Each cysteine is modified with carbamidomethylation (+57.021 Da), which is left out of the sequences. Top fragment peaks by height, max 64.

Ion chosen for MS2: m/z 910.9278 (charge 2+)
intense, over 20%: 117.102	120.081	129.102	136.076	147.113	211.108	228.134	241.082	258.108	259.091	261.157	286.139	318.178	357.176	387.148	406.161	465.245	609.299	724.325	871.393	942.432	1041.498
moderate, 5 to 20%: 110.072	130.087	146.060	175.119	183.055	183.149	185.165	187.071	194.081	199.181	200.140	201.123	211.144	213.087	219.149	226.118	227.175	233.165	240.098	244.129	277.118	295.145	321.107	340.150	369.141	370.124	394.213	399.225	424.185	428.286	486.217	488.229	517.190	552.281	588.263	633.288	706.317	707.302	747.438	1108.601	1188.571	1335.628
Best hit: VQEEFFVAFN[Deamidated]GSFGNK
Match confidence: almost certain
Intensity explained: 73%
Backbone bonds with an ion: 14 of 15
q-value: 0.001
Protein's organism: Spodoptera frugiperda
Measured neutral mass: 1819.841 Da
Order not shown by the fragments: V1-Q2
Explained peaks: 120.081 imm F; 129.102 y1-H2O; 130.087 y1-NH3; 147.113 y1; 200.140 a2; 211.108 b2-NH3; 228.134 b2; 240.098 int(QE-H2O); 241.082 int(EE-H2O); 244.129 y2-NH3; 258.108 int(QE); 259.091 int(EE); 261.157 y2; 277.118 int(EF); 295.145 int(FF); 318.178 y3; 340.150 b3-NH3; 357.176 b3; 369.141 int(QEE-H2O); 387.148 int(QEE); 394.213 int(FFV); 406.161 int(EEF); 424.185 int(EFF); 465.245 y4; 486.217 b4; 552.281 y5; 609.299 y6; 633.288 b5; 706.317 y7-H2O; 707.302 y7-NH3; 724.325 y7; 871.393 y8; 942.432 y9; 1041.498 y10; 1188.571 y11; 1335.628 y12

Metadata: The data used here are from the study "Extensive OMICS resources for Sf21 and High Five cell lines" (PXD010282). The study's record names Spodoptera frugiperda and Trichoplusia ni. The sample: strain: Sf21; material: cells; extract: tryptic peptides, high pH reversed-phase prefractionated; method: MaxQuant Andromeda peak list, HCD FTMS. The enzyme used for digestion was trypsin. Charge deconvolution was applied to those fragments whose charge was readable.